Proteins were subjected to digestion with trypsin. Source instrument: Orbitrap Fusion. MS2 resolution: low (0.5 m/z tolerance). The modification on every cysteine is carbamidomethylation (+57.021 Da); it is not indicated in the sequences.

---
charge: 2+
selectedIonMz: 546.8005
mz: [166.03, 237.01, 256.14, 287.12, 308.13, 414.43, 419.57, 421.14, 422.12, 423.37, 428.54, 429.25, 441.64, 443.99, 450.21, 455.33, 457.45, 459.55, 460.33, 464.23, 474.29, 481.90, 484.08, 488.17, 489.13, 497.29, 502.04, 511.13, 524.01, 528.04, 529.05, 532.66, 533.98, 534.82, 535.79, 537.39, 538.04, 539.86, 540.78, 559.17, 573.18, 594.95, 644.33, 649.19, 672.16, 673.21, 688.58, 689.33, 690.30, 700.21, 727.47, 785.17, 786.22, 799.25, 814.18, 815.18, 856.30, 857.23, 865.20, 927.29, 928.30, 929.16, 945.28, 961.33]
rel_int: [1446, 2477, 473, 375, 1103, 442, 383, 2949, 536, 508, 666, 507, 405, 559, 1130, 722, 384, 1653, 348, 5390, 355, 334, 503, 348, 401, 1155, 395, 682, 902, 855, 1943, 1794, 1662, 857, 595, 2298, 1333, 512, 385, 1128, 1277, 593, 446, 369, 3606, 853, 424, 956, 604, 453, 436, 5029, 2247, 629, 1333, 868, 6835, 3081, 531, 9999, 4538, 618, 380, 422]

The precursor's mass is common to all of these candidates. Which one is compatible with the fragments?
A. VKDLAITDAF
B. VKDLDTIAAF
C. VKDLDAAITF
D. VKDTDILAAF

The answer is D.

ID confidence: 0.99
Explained peaks: [(927.29, "b9"), (856.30, "b8"), (464.23, "b9^2+"), (785.17, "b7"), (928.30, "b9 iso1"), (672.16, "b6"), (857.23, "b8 iso1"), (421.14, "y4"), (237.01, "y2"), (786.22, "b7 iso1"), (533.98, "y5"), (166.03, "y1"), (497.29, "y9^2+"), (559.17, "b5"), (308.13, "y3"), (673.21, "b6 iso1"), (443.99, "b4"), (422.12, "y4 iso1"), (865.20, "y8"), (649.19, "y6")]